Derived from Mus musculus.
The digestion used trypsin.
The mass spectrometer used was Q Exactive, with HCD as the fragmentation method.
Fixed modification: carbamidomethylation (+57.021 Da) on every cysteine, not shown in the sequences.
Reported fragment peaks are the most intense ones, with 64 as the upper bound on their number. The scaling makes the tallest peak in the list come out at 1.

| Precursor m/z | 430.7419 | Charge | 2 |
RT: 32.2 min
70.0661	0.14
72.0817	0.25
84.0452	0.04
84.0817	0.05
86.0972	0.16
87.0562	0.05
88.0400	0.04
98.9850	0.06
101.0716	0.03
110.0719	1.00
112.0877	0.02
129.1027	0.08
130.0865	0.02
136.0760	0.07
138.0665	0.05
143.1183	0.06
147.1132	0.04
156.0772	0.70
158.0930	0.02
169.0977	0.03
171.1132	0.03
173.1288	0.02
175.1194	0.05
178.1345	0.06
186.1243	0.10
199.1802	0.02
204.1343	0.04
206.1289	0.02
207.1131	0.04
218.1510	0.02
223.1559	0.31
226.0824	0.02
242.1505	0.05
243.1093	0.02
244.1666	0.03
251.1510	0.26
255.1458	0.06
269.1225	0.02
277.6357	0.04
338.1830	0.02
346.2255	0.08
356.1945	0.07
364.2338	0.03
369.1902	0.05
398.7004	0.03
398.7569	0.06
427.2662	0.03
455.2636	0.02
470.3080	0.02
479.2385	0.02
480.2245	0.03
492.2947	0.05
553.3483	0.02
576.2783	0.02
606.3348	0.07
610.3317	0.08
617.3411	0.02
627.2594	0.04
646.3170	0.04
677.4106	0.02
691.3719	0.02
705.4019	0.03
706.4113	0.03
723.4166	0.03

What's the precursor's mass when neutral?
Evaluating 2 × (m/z − 1.00728) gives 859.469 Da.

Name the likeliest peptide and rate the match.
#1 HLLQNVH (99%)

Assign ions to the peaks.
156.0772 = y1, 255.1458 = y2, 369.1902 = y3, 610.3317 = y5, 723.4166 = y6, 251.1510 = b2, 364.2338 = b3, 492.2947 = b4, 606.3348 = b5, 705.4019 = b6, 138.0665 = y1-H2O, 479.2385 = y4-H2O, 480.2245 = y4-NH3, 346.2255 = b3-H2O, 223.1559 = a2, 677.4106 = a6, 242.1505 = internal-LQ, 243.1093 = internal-QN, 356.1945 = internal-LQN, 455.2636 = internal-LQNV, 72.0817 = imm(V), 84.0452 = imm(Q-NH3), 86.0972 = imm(L/I), 87.0562 = imm(N), 101.0716 = imm(Q), 110.0719 = imm(H)

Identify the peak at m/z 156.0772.
The ion y1 accounts for m/z 156.0772: the last residue (H), charge 1+.